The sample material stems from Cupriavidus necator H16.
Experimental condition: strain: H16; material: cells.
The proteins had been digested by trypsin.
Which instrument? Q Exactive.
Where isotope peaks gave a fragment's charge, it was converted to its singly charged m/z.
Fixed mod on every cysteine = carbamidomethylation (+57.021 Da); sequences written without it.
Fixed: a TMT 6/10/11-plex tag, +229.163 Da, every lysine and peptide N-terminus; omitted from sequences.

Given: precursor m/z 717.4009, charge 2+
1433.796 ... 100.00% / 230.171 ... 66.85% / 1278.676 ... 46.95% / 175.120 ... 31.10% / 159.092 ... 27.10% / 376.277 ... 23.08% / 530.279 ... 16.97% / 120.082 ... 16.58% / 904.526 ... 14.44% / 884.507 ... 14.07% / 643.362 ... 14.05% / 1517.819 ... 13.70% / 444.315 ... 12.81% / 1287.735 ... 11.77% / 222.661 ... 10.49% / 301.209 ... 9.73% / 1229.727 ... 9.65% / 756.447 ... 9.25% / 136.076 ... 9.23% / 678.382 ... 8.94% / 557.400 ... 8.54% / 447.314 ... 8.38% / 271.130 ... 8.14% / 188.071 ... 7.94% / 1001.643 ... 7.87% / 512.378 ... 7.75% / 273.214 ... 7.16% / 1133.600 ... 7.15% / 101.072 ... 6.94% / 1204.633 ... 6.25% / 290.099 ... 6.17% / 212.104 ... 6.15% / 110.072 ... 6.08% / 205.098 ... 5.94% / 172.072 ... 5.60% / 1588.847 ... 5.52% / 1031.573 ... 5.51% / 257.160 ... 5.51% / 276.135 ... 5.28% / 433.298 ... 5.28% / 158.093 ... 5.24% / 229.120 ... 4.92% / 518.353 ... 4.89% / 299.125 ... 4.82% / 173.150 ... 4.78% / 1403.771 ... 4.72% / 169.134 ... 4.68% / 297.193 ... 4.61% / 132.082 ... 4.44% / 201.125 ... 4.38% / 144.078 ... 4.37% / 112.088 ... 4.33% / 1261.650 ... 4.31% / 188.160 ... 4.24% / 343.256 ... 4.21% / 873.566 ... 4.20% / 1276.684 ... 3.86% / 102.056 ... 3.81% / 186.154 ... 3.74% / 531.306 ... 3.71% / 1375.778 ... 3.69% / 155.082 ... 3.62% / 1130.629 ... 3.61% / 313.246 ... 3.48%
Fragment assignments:
y1 +R 175.12
y7 904.53
y10 +GGD 1133.60
b1 +A 301.21
b4 +GGD 530.28
b5 +L 643.36
b6 +L 756.45
b7 +Q 884.51
b8 +F 1031.57
y1-NH3 158.09
a1 273.21
precursor 1433.80
immonium Q 101.07
immonium E 102.06
immonium R-NH3 112.09
immonium F 120.08
tag ion 230.17
Peptide call: AGGDLLQFVER 99%
Modifications: only the fixed ones | Formula: C61[13C]4H105N16[15N]O19 | Calculated monoisotopic mass: 1432.7877 Da | Mass error: -0.3 ppm | Explained intensity: 47% | Bond coverage: 7 of 10 | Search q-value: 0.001 | Protein's organism: Cupriavidus necator | Specificity: one end was not made by the enzyme | Order taken from the database: G2-D4, V9-E10